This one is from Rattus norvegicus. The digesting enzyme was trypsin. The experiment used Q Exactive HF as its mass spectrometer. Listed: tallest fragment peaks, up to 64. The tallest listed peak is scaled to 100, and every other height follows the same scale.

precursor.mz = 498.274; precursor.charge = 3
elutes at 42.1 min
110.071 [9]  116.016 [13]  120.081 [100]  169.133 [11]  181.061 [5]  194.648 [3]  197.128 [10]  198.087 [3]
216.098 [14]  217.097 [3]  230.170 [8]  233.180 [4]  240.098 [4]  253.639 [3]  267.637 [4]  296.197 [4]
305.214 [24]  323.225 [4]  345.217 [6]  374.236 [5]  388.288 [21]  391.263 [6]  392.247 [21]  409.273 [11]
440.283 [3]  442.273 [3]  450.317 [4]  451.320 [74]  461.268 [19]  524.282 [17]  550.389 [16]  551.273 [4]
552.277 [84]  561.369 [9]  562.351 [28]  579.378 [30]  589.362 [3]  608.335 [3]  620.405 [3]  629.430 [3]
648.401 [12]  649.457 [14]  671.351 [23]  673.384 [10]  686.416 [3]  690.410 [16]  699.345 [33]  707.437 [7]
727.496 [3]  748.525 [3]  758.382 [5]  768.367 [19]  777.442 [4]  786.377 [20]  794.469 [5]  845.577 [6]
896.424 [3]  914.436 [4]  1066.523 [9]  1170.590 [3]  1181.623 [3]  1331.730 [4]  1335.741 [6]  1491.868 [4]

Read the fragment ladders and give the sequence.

Precursor m/z 498.274 at 3+ works out to 1491.800 Da neutral mass.

y ladder (C-terminus first), start = water + proton (19.018):
y1 451.320: +432.302 = K(+304.21)
y2 579.378: +128.058 = Q
y3 707.437: +128.059 = Q
y4 794.469: +87.032 = S
Delta (MH+ - last y): 698.34 = an unresolved gap

Here is the b series, read from the N-terminus and starting from a proton (1.007):
b1 392.247: +391.240 = S with the terminal +304.21
b2 552.277: +160.030 = C(+57.02)
b3 699.345: +147.068 = F
b4 786.377: +87.032 = S
b5 914.436: +128.059 = Q
From the final b ion to the full peptide (MH+, water subtracted): 560.36 = possibly K(+304.21) + Q

The peptide (tmtpro)-SC(cam)FSQQK(tmtpro) is the match, with a theoretical mass of 1491.800 Da.

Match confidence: 99%
Peak labels: 120.081 imm. F; 552.277 b2; 451.320 y1; 699.345 b3; 579.378 y2; 562.351 y2-NH3; 305.214 whole tag; 671.351 a3; 392.247 b1; 786.377 b4; 768.367 b4-H2O; 524.282 a2; 690.410 y3-NH3; 216.098 int. SQ; 561.369 y2-H2O; 707.437 y3; 758.382 a4; 794.469 y4; 777.442 y4-NH3; 914.436 b5; 896.424 b5-H2O; 198.087 int. SQ-H2O